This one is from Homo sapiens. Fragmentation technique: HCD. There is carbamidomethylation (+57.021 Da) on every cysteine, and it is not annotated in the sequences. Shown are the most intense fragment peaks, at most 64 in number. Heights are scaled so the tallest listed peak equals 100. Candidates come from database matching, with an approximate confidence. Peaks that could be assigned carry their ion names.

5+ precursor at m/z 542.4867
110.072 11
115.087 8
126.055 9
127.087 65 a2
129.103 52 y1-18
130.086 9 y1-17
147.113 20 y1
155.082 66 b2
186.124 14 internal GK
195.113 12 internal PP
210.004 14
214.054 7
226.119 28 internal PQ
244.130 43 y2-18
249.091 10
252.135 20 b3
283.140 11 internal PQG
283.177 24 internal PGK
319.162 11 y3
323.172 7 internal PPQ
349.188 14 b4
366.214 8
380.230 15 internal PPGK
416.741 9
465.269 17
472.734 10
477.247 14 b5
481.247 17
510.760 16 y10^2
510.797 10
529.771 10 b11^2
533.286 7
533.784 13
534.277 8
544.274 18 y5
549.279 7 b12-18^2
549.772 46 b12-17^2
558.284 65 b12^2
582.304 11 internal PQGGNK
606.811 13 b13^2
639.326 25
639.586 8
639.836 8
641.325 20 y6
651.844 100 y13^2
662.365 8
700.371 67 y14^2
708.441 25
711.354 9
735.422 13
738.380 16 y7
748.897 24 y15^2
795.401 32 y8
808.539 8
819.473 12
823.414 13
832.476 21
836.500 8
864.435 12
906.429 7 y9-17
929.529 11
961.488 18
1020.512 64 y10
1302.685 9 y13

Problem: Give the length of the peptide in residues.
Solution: 28 residues in total.

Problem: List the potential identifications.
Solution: GPPPQGGNKPQGPPPPGKPQGPPPQGDK
Posterior probability: 98%

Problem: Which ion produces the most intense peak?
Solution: The ion y13^2 accounts for m/z 651.844: the last 13 residues (PGKPQGPPPQGDK), charge 2+.

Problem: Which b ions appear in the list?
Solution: b2, b3, b4, b5, b11, b12 and b13.